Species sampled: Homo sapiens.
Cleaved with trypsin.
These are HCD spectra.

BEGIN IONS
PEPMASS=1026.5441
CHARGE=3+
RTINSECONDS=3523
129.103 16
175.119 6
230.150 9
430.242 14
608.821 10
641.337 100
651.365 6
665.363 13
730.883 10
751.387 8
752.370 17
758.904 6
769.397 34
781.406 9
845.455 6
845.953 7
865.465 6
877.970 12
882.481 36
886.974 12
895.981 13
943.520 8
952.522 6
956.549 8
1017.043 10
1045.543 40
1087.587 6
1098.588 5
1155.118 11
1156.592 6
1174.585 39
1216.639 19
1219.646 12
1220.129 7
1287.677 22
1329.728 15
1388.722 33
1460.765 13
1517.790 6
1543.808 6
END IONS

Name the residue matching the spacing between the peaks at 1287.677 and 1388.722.
Gap: 101.045 | Match: threonine (T) | Residue mass: 101.048

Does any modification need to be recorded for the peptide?
No reportable modification.

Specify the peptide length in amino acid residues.
The peptide has 27 residues.

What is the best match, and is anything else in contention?
KVDVTSRAVMEIMTKTIEYLQPNPASR, 99%

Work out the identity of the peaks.
175.119: y(1), 230.150: internal-TK, 430.242: y(4), 608.821: b(11)++, 641.337: y(6), 665.363: b(12)++, 730.883: b(13)++, 751.387: y(7)-H2O, 752.370: y(7)-NH3, 758.904: y(13)++, 769.397: y(7), 781.406: b(14)++, 845.455: b(15)++, 845.953: b(15)++ iso1, 882.481: y(8), 886.974: b(16)-H2O++, 895.981: b(16)++, 943.520: b(17)-H2O++, 952.522: b(17)++, 956.549: b(9), 1017.043: b(18)++, 1045.543: y(9), 1087.587: b(10), 1155.118: b(20)++, 1174.585: y(10), 1216.639: b(11), 1287.677: y(11), 1329.728: b(12), 1388.722: y(12), 1460.765: b(13), 1543.808: b(14)-H2O

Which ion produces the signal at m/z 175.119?
The signal at m/z 175.119 is annotated y(1): the last residue (R), charge 1+.

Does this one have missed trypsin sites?
The missed-cleavage count is 3, with no cut after K1, R7 and K15.

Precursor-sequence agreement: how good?
theoretical_mz=1026.5423; error=+1.8 ppm.

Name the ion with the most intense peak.
The peak at m/z 641.337 belongs to y(6), i.e. the last 6 residues (PNPASR), charge 1+.